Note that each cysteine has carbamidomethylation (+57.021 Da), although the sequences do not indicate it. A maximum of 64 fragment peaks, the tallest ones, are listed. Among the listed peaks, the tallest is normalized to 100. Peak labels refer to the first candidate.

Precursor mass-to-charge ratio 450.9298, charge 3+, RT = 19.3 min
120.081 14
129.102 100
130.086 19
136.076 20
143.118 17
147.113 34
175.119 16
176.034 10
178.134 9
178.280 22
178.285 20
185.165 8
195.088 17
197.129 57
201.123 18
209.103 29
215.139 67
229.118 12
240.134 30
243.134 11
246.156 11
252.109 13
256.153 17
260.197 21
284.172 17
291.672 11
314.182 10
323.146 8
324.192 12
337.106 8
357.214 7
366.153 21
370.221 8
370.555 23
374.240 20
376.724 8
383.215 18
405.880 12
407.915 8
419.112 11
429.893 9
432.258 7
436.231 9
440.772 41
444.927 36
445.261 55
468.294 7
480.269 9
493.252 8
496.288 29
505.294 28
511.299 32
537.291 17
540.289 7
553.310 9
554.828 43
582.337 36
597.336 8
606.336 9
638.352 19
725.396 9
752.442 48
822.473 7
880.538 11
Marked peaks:
| m/z | ion |
|---|---|
| 129.102 | y1-H2O |
| 215.139 | a2 |
| 445.261 | parent-H2O^3 M+1 |
| 752.442 | y7 |
| 554.828 | y10^2 |
| 440.772 | y8^2 |
| 582.337 | y5 |
| 444.927 | parent-H2O^3 |
| 147.113 | y1 |
| 511.299 | y4 |
| 496.288 | y9-H2O^2 |
| 209.103 | AH internal |
| 505.294 | y9^2 |
| 260.197 | y2 |
| 374.240 | y3 |
| 130.086 | y1-NH3 |
| 638.352 | b6-H2O |
| 201.123 | VE-CO internal |
| 256.153 | y4^2 |
| 537.291 | b10-H2O^2 |
| 252.109 | HN internal |
| 229.118 | VE internal |
| 324.192 | b3-H2O |
| 880.538 | y8 |
| 243.134 | b2 |
| 291.672 | y5^2 |
| 436.231 | LAHN internal |
| 480.269 | b9-H2O^2 |
| 407.915 | y11^3 |
| 323.146 | AHN internal |
| 376.724 | y7^2 |
| 370.221 | y10^3 |
| 357.214 | y3-NH3 |
| 432.258 | y8-NH3^2 |
| 822.473 | b8-H2O |
What it could be:
1. ELVEKGLAHNIK: very high, 99%
Modified residues: none
Molecular formula: C60H103N17O18
Calculated mass: 1349.7667 Da
Intensity explained: 66%
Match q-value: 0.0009
Order taken from the database: G6-L7

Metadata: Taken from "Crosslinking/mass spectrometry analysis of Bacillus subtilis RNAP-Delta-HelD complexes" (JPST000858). Sulfo-SDA photo-crosslinking, SDS-PAGE band excision, in-gel digestion, StageTip desalting; 10% injected directly, 90% SEC-fractionated (Superdex Peptide); C18 nanoLC, Orbitrap Fusion Lumos DDA, HCD, charge 3-7+. Experimental condition: organism: Bacillus subtilis; material: purified RNA polymerase complex; genotype: RNAP from helD and rpoE (delta) deletion strain; treatment: none (RNAP alone); extract: SEC-enriched crosslinked peptides; fraction: SEC fraction 9. Protein cleavage by trypsin. Instrument: Orbitrap Fusion Lumos.